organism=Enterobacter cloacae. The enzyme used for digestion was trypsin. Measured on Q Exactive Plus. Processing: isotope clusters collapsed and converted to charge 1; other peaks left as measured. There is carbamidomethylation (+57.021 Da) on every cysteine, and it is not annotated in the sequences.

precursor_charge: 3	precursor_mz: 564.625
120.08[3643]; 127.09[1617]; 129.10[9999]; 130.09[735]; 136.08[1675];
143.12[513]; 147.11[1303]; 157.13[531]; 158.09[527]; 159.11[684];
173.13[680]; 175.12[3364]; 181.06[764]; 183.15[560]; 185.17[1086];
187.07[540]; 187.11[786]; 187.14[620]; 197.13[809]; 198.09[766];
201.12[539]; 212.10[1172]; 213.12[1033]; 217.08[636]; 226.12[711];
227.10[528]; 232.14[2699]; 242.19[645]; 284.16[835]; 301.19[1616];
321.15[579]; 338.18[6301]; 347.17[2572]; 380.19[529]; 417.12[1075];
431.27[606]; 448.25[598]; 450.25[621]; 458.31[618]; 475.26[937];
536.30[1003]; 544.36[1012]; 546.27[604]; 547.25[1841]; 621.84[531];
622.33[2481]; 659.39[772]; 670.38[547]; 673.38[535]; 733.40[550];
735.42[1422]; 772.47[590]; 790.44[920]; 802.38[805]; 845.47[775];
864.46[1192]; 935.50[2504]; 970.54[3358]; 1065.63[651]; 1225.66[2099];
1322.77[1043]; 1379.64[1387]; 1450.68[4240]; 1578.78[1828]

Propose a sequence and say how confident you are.
LKADDDVAEIFKN[Deamidated]GR (confidence 99%)

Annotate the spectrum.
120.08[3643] [immonium F]; 127.09[1617] [none]; 129.10[9999] [none]; 130.09[735] [none]; 136.08[1675] [none];
143.12[513] [none]; 147.11[1303] [none]; 157.13[531] [none]; 158.09[527] [y1-NH3+]; 159.11[684] [none];
173.13[680] [none]; 175.12[3364] [y1+]; 181.06[764] [none]; 183.15[560] [none]; 185.17[1086] [none];
187.07[540] [none]; 187.11[786] [none]; 187.14[620] [none]; 197.13[809] [none]; 198.09[766] [none];
201.12[539] [none]; 212.10[1172] [none]; 213.12[1033] [none]; 217.08[636] [none]; 226.12[711] [none];
227.10[528] [none]; 232.14[2699] [y2+]; 242.19[645] [b2+]; 284.16[835] [none]; 301.19[1616] [none];
321.15[579] [none]; 338.18[6301] [none]; 347.17[2572] [y3+]; 380.19[529] [none]; 417.12[1075] [int ADDD];
431.27[606] [none]; 448.25[598] [none]; 450.25[621] [none]; 458.31[618] [none]; 475.26[937] [y4+];
536.30[1003] [none]; 544.36[1012] [none]; 546.27[604] [none]; 547.25[1841] [none]; 621.84[531] [none];
622.33[2481] [y5+]; 659.39[772] [none]; 670.38[547] [none]; 673.38[535] [none]; 733.40[550] [none];
735.42[1422] [y6+]; 772.47[590] [none]; 790.44[920] [none]; 802.38[805] [none]; 845.47[775] [none];
864.46[1192] [y7+]; 935.50[2504] [y8+]; 970.54[3358] [none]; 1065.63[651] [none]; 1225.66[2099] [none];
1322.77[1043] [none]; 1379.64[1387] [y12+]; 1450.68[4240] [y13+]; 1578.78[1828] [y14+]

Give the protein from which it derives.
Anaerobic ribonucleoside-triphosphate reductase (nrdD, A0A7H8UA15), residues 470 to 484.